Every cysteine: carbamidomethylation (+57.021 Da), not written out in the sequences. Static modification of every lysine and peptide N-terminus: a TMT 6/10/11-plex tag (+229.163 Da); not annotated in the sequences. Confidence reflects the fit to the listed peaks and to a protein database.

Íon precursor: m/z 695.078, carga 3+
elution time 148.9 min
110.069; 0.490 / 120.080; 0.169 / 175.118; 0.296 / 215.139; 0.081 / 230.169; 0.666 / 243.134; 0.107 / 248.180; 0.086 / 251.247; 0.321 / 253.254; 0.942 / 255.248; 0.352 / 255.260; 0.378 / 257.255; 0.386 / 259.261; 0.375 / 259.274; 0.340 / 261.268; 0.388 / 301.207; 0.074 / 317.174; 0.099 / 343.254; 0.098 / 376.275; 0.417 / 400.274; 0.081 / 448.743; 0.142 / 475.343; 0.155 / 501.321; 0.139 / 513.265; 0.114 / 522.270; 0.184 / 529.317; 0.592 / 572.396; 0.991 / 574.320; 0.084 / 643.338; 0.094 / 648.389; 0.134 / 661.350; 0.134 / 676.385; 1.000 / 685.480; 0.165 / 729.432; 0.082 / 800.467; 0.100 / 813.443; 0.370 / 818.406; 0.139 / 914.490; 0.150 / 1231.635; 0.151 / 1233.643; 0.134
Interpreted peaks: 376.275 y1+ +K, 475.343 y2+ +V, 572.396 y3+ +P, 685.480 y4+ +L, 400.274 b2+ +VA, 529.317 b3+ +E, 676.385 b4+ +F, 813.443 b5+ +H, 914.490 b6+ +T, 522.270 b7++ +E, 643.338 b9++ +LE, 448.743 b6-H2O++, 513.265 b7-H2O++, 501.321 a3+, 648.389 a4+, 215.139 internal-EL-CO, 243.134 internal-EL, 120.080 imm(F), 230.169 tag ion
First choice: VAEFHTELELLPVK
Estimated probability: 99%
Modified residues: only the fixed ones
Elemental formula: C92[13C]8H161N19[15N]2O26
Calculated monoisotopic mass: 2082.2131 Da
Cleavages seen: 11 of 13
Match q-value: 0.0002
Source protein: 26S proteasome non-ATPase regulatory subunit 8 (MGAL_10B056251, A0A8B6CYZ6)
Residues: 121-134
Organism: Mytilus galloprovincialis
Measured neutral mass: 2082.212 Da
Order not fixed by the main ion series: V1-A2, L8-E9

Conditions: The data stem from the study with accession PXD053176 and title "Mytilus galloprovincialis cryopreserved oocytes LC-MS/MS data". Taxon: Mytilus galloprovincialis. Sample details: material: oocytes; multiplexed conditions: seawater control, DMSO 1.5 M, ethylene glycol 1.5 M, each cryoprotectant with flash freezing or monitored slow freezing; fraction: 5. The proteins had been digested by trypsin. The data come from LTQ Orbitrap Elite.